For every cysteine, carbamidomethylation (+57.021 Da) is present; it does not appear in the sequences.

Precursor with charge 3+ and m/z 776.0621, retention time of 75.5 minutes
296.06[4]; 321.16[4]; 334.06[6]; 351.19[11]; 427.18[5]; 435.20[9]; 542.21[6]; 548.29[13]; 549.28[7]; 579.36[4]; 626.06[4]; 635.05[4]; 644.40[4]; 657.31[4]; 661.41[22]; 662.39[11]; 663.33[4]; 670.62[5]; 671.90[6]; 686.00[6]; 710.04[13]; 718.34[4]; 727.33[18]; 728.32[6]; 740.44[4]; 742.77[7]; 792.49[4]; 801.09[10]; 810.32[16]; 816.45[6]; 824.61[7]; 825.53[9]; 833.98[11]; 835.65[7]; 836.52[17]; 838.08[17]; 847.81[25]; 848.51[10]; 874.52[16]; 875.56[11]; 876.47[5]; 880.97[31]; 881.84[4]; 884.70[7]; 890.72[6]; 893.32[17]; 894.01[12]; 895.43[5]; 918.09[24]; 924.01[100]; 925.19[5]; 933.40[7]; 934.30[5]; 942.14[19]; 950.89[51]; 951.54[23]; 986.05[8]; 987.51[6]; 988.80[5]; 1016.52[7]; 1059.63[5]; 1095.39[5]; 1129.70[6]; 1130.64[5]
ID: (pyro)-QALMDNANNLEAALNVLLNSSK
ID confidence: 99%
PTMs: cyclisation to pyroglutamate on the N-terminus; Monoisotopic mass: 2325.1635 Da; Precursor mass error: +0.4 ppm; Cleavages seen: 10 of 21; Observed mass: 2325.164 Da
Peaks accounted for: {"y3": 321.16, "b4": 427.18, "y4": 435.20, "b5": 542.21, "y5": 548.29, "y6-NH3": 644.40, "y6": 661.41, "y6 iso1": 662.39, "b7": 727.33, "b7 iso1": 728.32, "y8": 874.52, "y8 iso1": 875.56, "b17-H2O 2+": 880.97, "y17 2+": 893.32, "y18 2+": 950.89, "y9": 987.51, "y11": 1129.70}

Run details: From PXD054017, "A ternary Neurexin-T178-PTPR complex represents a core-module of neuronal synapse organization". The study covers Mus musculus and Rattus norvegicus. Sample conditions: material: brain membrane fraction; genotype: NRX3 knockout; treatment: affinity purification with anti-NRX3; method: Orbitrap Elite, CID top10. Peptides were generated by digestion with trypsin. Fragmentation was carried out by CID. Fragment masses are of low resolution, good to about 0.5 m/z.